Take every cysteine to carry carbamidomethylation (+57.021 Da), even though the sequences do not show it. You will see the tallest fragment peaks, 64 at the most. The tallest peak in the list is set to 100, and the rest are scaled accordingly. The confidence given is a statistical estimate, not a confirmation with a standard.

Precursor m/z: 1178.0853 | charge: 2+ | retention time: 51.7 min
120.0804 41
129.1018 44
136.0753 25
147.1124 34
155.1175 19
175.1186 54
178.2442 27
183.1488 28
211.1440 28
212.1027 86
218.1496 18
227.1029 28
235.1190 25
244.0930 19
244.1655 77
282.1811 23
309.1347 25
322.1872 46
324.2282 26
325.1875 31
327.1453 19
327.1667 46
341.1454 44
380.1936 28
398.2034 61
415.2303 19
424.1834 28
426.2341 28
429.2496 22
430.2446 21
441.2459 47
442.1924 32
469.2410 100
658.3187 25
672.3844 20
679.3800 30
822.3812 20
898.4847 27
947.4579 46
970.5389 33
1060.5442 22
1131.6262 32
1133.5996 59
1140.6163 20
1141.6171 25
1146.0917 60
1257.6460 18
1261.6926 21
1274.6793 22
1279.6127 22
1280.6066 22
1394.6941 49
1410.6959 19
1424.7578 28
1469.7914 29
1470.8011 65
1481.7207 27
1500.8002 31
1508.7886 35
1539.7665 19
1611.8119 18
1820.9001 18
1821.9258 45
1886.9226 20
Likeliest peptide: [Delta:H(2)C(2)]-ANLTEDNFYKYSYTAFILR (0.35)
Annotation: 175.1186 y1 +R; 970.5389 y8; 1133.5996 y9 +Y; 1261.6926 y10 +K; 1424.7578 y11 +Y; 212.1027 b2 +[Delta:H(2)C(2)]-AN; 325.1875 b3 +L; 426.2341 b4 +T; 120.0804 imm F; 136.0753 imm Y

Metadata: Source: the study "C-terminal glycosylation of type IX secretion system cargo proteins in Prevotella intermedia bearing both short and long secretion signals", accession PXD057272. The biological source of the sample is Prevotella intermedia ATCC 25611 = DSM 20706. Conditions of this sample: strain: ATCC 25611; medium: brain-heart infusion and tryptic soy broth with hemin, vitamin K and cysteine; time: 24 h growth. The peptides come from proteins digested with trypsin. Note that the instrument was Orbitrap Fusion Lumos.